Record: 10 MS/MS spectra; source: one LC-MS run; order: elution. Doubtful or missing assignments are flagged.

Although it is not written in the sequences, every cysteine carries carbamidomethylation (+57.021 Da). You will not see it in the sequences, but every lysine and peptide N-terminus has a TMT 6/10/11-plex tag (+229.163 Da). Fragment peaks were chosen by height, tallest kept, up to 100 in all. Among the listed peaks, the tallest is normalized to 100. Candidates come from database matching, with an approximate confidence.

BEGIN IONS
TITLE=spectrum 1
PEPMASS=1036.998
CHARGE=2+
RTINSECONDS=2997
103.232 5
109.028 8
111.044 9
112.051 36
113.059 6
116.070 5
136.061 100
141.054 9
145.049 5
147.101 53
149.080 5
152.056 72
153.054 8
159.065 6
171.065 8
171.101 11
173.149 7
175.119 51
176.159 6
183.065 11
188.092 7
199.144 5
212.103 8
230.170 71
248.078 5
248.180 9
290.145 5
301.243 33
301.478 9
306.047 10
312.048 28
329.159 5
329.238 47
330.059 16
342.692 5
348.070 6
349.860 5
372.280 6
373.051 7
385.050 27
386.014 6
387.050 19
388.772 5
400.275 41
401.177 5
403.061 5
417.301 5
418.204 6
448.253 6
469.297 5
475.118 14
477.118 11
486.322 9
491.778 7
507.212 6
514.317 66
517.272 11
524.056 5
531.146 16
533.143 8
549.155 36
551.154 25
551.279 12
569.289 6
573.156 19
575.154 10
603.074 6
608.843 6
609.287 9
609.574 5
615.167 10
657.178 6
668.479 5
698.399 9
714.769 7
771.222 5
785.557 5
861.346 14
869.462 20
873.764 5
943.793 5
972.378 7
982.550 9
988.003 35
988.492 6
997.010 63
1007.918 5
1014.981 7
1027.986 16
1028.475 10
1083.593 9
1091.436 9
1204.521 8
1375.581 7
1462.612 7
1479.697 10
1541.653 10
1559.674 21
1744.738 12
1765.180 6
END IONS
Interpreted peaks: 175.119 (y1); 230.170 (whole tag); 290.145 (y2); 301.243 (a1); 329.238 (b1); 372.280 (a2); 400.275 (b2); 401.177 (y3-NH3); 418.204 (y3); 486.322 (a3); 514.317 (b3); 517.272 (y4); 698.399 (b5); 861.346 (y6); 869.462 (b7); 972.378 (y7-H2O); 982.550 (b8); 988.003 (prec-H3PO4^2); 1027.986 (prec-H2O^2); 1028.475 (prec-NH3^2); 1083.593 (b9); 1091.436 (y8); 1204.521 (y9); 1375.581 (y11); 1462.612 (y12); 1541.653 (y13-H2O); 1559.674 (y13); 1744.738 (y15)
Potential peptides: {"VANPSGNLTETY(ph)VQDR": "99%"}
Bonds covered: 13 of 15 | Residues the ladder does not order: G6-N7, T11-Y12

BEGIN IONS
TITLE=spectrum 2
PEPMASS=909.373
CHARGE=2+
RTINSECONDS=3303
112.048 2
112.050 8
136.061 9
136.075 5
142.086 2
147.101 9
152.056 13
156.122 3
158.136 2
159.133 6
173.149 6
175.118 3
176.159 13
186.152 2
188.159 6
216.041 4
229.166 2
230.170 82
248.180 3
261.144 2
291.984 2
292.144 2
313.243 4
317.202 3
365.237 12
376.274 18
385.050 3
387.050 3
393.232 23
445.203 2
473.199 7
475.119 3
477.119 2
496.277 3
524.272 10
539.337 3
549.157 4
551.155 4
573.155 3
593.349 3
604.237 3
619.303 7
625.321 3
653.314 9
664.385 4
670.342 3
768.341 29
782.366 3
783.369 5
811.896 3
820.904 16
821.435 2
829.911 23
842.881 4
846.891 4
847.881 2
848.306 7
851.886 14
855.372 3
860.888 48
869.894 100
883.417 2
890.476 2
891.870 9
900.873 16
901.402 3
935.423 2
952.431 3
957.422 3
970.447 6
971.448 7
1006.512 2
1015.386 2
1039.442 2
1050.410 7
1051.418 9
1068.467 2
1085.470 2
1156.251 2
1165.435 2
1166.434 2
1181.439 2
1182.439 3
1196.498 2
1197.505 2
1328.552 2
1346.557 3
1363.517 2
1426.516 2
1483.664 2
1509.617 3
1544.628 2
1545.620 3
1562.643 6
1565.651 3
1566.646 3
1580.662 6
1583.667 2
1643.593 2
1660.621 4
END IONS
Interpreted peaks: 136.075 (imm Y); 216.041 (imm Y(ph)); 230.170 (whole tag); 365.237 (a1); 376.274 (y1); 393.232 (b1); 496.277 (a2); 524.272 (b2); 539.337 (y2); 625.321 (a3); 653.314 (b3); 768.341 (b4); 782.366 (y3); 855.372 (b5); 952.431 (y5-H3PO4); 1050.410 (y5); 1051.418 (y5+i); 1165.435 (y6); 1166.434 (y6+i); 1181.439 (b7-H3PO4); 1182.439 (b7-H3PO4+i); 1196.498 (y7-H3PO4); 1197.505 (y7-H3PO4+i)
Potential peptides: {"YMEDST(ph)Y(ph)YK": "35%", "YMEDS(ph)TYY(ph)K": "25%", "YMEDST(ph)YY(ph)K": "15%", "YMEDS(ph)TY(ph)YK": "10%"}

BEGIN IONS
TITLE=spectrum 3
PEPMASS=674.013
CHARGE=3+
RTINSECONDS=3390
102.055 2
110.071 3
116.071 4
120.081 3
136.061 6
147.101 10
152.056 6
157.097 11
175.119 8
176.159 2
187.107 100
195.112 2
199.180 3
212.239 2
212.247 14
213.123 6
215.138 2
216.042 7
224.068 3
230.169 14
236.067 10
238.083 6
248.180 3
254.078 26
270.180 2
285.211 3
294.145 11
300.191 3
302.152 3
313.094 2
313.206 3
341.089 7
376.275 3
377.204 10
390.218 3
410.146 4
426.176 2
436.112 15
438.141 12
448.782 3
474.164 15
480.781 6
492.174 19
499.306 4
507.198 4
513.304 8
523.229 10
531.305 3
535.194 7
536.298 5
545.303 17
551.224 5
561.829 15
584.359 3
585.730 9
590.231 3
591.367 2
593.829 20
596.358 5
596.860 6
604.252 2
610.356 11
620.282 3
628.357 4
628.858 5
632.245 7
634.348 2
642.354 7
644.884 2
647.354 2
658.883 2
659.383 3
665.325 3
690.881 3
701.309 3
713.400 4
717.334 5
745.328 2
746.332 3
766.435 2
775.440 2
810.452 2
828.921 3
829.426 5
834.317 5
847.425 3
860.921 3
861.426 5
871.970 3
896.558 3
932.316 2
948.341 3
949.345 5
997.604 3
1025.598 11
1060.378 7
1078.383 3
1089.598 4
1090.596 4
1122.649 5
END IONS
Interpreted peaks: 102.055 (imm E); 187.107 (y2); 216.042 (imm Y(ph)); 230.169 (whole tag); 300.191 (y3); 377.204 (b1); 438.141 (int. PPY(ph)); 480.781 (b4^2); 535.194 (int. PPPY(ph)); 536.298 (b5-H2O^2); 545.303 (b5^2); 551.224 (int. PPY(ph)L); 584.359 (int. PEK); 593.829 (b6^2); 632.245 (int. PPPPY(ph)); 642.354 (b7^2); 690.881 (b8^2); 713.400 (int. PEKE); 745.328 (int. PPPPY(ph)L); 810.452 (int. PEKEP); 860.921 (b10^2); 861.426 (b10^2+i); 896.558 (b4-CH4SO); 1025.598 (b5-CH4SO); 1089.598 (b5); 1090.596 (b5+i); 1122.649 (b6-CH4SO)
Potential peptides: {"M(ox)PEKEPPPPY(ph)LPA": "99%"}
Bonds covered: 8 of 12 | Residues the ladder does not order: P2-K4, P9-Y10, P12-A13

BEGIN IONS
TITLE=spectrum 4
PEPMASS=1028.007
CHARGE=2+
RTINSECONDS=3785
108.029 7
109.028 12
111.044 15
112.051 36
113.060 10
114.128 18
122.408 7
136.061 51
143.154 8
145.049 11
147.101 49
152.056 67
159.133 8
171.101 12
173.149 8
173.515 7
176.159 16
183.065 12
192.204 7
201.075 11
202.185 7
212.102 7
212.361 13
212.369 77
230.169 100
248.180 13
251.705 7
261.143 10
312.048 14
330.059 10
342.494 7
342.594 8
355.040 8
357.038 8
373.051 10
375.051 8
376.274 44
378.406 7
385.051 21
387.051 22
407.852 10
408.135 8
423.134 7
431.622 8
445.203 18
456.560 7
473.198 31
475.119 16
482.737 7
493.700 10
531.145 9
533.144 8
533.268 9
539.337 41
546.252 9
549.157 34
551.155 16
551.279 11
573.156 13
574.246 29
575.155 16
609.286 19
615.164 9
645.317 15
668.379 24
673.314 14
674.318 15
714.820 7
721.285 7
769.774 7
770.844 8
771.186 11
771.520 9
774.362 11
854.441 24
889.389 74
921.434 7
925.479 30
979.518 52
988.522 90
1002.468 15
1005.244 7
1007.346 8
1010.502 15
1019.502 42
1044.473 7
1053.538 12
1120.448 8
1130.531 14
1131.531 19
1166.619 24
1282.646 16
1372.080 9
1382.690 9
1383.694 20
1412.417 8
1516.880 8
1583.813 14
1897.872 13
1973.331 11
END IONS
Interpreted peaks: 230.169 (whole tag); 376.274 (y1); 445.203 (a1); 473.198 (b1); 539.337 (y2); 546.252 (a2); 574.246 (b2); 645.317 (a3); 668.379 (y3); 673.314 (b3); 774.362 (b4); 854.441 (y5); 889.389 (b5); 925.479 (y6); 1002.468 (b6); 1053.538 (y7); 1130.531 (b7); 1131.531 (b7+i); 1166.619 (y8); 1382.690 (y10)
Potential peptides: {"Y(ph)TVTDLQAGEEYK": "99%"}
Bonds covered: 11 of 12 | Residues the ladder does not order: G9-E10

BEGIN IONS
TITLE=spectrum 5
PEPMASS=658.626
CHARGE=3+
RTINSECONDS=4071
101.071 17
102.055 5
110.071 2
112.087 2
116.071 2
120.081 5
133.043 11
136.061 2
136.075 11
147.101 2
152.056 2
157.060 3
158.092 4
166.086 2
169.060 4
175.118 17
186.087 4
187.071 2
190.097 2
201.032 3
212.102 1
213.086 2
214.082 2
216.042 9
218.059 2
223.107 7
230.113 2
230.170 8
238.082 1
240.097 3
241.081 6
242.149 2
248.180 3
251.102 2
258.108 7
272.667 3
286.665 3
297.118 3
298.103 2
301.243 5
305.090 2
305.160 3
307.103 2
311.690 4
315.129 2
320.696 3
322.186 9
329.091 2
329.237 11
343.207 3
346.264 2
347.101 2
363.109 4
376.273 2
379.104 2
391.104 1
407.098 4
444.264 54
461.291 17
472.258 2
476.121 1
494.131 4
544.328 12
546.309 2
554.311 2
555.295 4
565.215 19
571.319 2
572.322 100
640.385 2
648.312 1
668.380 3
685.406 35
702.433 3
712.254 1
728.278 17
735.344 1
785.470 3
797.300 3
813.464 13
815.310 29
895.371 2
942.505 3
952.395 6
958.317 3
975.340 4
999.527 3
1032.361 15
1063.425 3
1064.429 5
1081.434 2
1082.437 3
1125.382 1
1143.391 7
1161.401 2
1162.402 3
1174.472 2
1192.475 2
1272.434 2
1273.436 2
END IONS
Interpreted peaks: 101.071 (imm Q); 102.055 (imm E); 112.087 (imm R-NH3); 120.081 (imm F); 133.043 (imm C(cam)); 136.075 (imm Y); 158.092 (y1-NH3); 169.060 (int. EG-H2O); 175.118 (y1); 187.071 (int. EG); 216.042 (imm Y(ph)); 218.059 (int. GC); 223.107 (int. SY-CO); 230.113 (int. QE-CO); 230.170 (whole tag); 240.097 (int. QE-H2O); 242.149 (int. QL); 251.102 (int. SY); 258.108 (int. QE); 297.118 (int. QEG-H2O); 301.243 (a1); 305.090 (int. GCS); 305.160 (y2-NH3); 315.129 (int. QEG); 322.186 (y2); 329.091 (int. EGC-H2O); 329.237 (b1); 347.101 (int. EGC); 363.109 (int. Y(ph)F-CO); 379.104 (int. YY(ph)-CO); 391.104 (int. Y(ph)F); 407.098 (int. YY(ph)); 444.264 (b2); 476.121 (int. SYY(ph)-H2O); 494.131 (int. SYY(ph)); 544.328 (a3); 554.311 (b3-H2O); 555.295 (b3-NH3); 565.215 (y3); 572.322 (b3); 668.380 (b4-NH3); 685.406 (b4); 728.278 (y4); 785.470 (a5); 797.300 (y5-H2O); 813.464 (b5); 815.310 (y5); 942.505 (b6); 958.317 (y6-NH3); 975.340 (y6); 999.527 (b7); 1032.361 (y7); 1143.391 (y8-H2O); 1161.401 (y8); 1272.434 (y9-NH3); 1273.436 (y9-NH3+i)
Potential peptides: {"VDQLQEGCSYY(ph)FR": "95%"}
Bonds covered: 12 of 12 | Residues the ladder does not order: none

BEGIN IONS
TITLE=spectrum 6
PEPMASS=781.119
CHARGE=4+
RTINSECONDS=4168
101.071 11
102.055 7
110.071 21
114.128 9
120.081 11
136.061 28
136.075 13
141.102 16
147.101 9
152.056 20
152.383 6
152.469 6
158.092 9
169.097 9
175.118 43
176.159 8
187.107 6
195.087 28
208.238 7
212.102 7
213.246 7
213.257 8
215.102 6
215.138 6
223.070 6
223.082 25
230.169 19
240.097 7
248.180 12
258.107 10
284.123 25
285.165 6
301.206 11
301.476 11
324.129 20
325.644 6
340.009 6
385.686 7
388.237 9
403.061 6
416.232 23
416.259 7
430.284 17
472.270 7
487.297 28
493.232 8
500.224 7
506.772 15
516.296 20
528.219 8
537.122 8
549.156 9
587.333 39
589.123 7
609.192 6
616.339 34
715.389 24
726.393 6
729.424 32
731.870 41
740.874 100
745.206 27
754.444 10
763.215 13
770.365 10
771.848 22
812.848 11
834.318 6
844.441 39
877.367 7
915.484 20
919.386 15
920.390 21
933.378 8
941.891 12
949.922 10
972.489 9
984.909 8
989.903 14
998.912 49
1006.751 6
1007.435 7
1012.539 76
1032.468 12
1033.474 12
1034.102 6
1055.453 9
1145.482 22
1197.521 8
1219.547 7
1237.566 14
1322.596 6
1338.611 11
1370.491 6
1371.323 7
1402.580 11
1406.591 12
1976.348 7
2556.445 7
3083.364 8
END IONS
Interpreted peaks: 101.071 (imm Q); 102.055 (imm E); 110.071 (imm H); 136.075 (imm Y); 141.102 (int. PA-CO); 158.092 (y1-NH3); 169.097 (int. PA); 175.118 (y1); 230.169 (whole tag); 240.097 (int. QE-H2O); 258.107 (int. QE); 284.123 (int. PAD); 285.165 (y2-H2O); 301.206 (b1); 416.259 (y3); 487.297 (y4); 506.772 (y9^2); 516.296 (b3); 587.333 (b4); 616.339 (y5); 715.389 (b5); 729.424 (y6); 812.848 (b12^2); 877.367 (b13^2); 915.484 (y8); 933.378 (b14-NH3^2); 941.891 (b14^2); 972.489 (b7); 989.903 (b15-H2O^2); 998.912 (b15^2); 1012.539 (y9); 1055.453 (b16^2)
Potential peptides: {"ANTAQEQQY(ph)GSHEENLPADLEALQR": "95%"}
Bonds covered: 16 of 24 | Residues the ladder does not order: N2-T3, E6-Q7, Q8-H12, A18-D19, L23-Q24

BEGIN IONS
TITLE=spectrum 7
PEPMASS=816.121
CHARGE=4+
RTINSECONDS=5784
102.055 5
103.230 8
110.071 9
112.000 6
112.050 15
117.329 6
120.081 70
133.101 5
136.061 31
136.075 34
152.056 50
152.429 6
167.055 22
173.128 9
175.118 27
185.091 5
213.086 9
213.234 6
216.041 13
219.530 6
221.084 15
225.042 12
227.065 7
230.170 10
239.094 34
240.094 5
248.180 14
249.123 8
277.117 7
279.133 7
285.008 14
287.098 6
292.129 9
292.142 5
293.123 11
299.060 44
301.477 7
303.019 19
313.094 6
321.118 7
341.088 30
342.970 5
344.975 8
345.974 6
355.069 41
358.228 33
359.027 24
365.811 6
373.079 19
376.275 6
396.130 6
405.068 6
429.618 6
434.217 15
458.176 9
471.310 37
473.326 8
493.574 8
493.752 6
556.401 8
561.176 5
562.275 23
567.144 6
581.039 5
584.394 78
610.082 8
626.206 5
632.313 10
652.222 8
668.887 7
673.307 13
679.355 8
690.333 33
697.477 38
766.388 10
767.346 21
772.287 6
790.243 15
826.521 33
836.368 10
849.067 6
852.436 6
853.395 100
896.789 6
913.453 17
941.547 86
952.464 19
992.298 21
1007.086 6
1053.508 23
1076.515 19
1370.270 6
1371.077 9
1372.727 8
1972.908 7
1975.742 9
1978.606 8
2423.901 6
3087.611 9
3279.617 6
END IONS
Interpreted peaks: 102.055 (imm E); 120.081 (imm F); 136.075 (imm Y); 175.118 (y1); 185.091 (int. DP-CO); 213.086 (int. DP); 216.041 (imm Y(ph)); 230.170 (whole tag); 249.123 (int. FE-CO); 277.117 (int. FE); 287.098 (int. GND); 292.129 (int. YQ); 313.094 (int. PY(ph)-CO); 341.088 (int. PY(ph)); 358.228 (b1); 434.217 (y3); 471.310 (b2); 556.401 (a3); 561.176 (int. PY(ph)YG); 562.275 (y4); 584.394 (b3); 673.307 (y5-NH3); 690.333 (y5); 697.477 (b4); 790.243 (int. PY(ph)YGND); 826.521 (b5); 836.368 (y6-NH3); 853.395 (y6); 941.547 (b6); 952.464 (y7); 1053.508 (y8)
Potential peptides: {"QLIIEDPY(ph)YGNDSDFETVYQQCVR": "50%", "QLIIEDPYY(ph)GNDSDFETVYQQCVR": "45%"}

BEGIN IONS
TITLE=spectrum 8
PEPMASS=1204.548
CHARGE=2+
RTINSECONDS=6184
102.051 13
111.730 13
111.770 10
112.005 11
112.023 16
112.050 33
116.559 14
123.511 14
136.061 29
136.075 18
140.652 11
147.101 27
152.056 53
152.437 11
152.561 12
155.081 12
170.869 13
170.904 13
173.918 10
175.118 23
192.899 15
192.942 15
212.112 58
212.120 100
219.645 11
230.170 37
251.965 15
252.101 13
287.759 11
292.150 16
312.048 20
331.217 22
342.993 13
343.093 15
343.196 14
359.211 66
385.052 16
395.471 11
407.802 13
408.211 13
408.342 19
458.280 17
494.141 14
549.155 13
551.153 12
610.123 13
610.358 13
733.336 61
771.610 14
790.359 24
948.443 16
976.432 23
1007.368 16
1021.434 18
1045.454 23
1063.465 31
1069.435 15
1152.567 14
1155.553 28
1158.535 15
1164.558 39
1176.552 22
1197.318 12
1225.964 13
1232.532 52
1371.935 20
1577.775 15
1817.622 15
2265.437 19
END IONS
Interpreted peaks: 136.075 (imm Y); 175.118 (y1); 230.170 (whole tag); 331.217 (a1); 359.211 (b1); 458.280 (b2); 733.336 (b4); 790.359 (b5); 948.443 (a6); 976.432 (b6); 1021.434 (y7); 1045.454 (b7-H2O); 1063.465 (b7); 1155.553 (prec-H3PO4^2); 1158.535 (b8-H2O); 1176.552 (b8); 1232.532 (y9)
Potential peptides: {"EVCDGWSLPNPEY(ph)YTLR": "45%", "EVCDGWSLPNPEYY(ph)TLR": "45%", "EVCDGWSLPNPEYYT(ph)LR": "10%"}

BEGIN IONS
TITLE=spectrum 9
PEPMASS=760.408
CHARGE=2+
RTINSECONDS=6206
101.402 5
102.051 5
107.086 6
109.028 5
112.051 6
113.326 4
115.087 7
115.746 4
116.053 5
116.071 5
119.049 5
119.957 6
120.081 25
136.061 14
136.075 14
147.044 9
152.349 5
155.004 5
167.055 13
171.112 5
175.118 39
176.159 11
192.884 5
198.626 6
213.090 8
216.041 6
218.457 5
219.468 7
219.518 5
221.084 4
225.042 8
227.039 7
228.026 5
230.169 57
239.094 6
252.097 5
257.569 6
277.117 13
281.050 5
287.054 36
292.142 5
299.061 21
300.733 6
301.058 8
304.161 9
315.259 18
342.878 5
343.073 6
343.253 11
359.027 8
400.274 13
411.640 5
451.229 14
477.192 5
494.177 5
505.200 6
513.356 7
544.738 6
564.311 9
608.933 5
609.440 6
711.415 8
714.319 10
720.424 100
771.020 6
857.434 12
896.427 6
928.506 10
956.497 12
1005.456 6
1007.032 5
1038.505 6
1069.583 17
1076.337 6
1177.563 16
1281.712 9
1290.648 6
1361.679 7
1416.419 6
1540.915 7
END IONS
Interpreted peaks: 120.081 (imm F); 136.075 (imm Y); 175.118 (y1); 216.041 (imm Y(ph)); 230.169 (whole tag); 304.161 (y2); 315.259 (a1); 343.253 (b1); 400.274 (b2); 451.229 (y3); 513.356 (b3); 564.311 (y4); 711.415 (prec-H3PO4^2); 857.434 (b5); 928.506 (a6); 956.497 (b6); 1069.583 (b7); 1177.563 (y9)
Potential peptides: {"LGIY(ph)TVLFER": "99%"}
Bonds covered: 8 of 9 | Residues the ladder does not order: Y4-T5

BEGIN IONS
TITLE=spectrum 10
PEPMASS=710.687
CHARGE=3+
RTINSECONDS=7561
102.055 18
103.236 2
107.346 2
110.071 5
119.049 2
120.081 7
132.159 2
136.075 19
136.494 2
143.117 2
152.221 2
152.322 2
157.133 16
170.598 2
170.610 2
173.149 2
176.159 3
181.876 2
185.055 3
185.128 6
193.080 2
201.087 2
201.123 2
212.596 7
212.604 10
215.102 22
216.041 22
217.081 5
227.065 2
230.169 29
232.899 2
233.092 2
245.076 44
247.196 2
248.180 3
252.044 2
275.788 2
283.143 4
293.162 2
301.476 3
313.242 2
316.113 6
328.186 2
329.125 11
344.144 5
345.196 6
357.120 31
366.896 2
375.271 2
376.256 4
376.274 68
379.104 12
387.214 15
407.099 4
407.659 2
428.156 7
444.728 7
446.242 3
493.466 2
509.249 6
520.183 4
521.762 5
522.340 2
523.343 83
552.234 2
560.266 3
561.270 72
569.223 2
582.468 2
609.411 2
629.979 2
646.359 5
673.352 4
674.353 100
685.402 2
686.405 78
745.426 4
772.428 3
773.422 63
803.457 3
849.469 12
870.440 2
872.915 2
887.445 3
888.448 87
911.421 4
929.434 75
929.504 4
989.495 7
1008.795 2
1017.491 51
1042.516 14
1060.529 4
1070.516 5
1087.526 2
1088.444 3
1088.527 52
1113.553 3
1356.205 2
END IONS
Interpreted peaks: 102.055 (imm E); 120.081 (imm F); 136.075 (imm Y); 157.133 (int. AI-CO); 185.128 (int. AI); 201.087 (int. EA); 215.102 (int. VD); 216.041 (imm Y(ph)); 217.081 (int. TD); 227.065 (int. DE-H2O); 230.169 (whole tag); 245.076 (int. DE); 316.113 (int. DEA); 328.186 (int. DIV); 329.125 (int. IY(ph)-CO); 344.144 (int. VDE); 345.196 (b1); 357.120 (int. IY(ph)); 376.274 (y1); 379.104 (int. Y(ph)Y-CO); 407.099 (int. Y(ph)Y); 428.156 (int. AIY(ph)); 446.242 (b2); 520.183 (int. IY(ph)Y); 521.762 (y5^2); 523.343 (y2); 561.270 (b3); 646.359 (a4); 674.353 (b4); 686.405 (y3); 745.426 (a5); 773.422 (b5); 870.440 (b6-H2O); 888.448 (b6); 911.421 (y4-H2O); 929.434 (y4); 989.495 (a7); 1017.491 (b7); 1042.516 (y5); 1060.529 (a8); 1070.516 (b8-H2O); 1088.527 (b8); 1113.553 (y6)
Potential peptides: {"DTDIVDEAIY(ph)YFK": "99%"}
Bonds covered: 12 of 12 | Residues the ladder does not order: none

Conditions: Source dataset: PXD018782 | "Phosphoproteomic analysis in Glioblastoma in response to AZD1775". The specimen is from Homo sapiens. Urea lysis, DTT/iodoacetamide, trypsin digestion, C18 desalting, TMT6/TMT10 (or TMT5) labelling; phosphotyrosine immunoprecipitation plus Fe-NTA spin column enrichment (supernatant kept); nanoLC on Agilent 1200 with Q Exactive/HF data-dependent acquisition. Conditions of this sample: strain: patient-derived xenograft line GBM12; material: glioblastoma xenograft tumour tissue; health: glioblastoma; method: TMT5plex labelling. Protease for the digest: trypsin. Fragmentation used: HCD.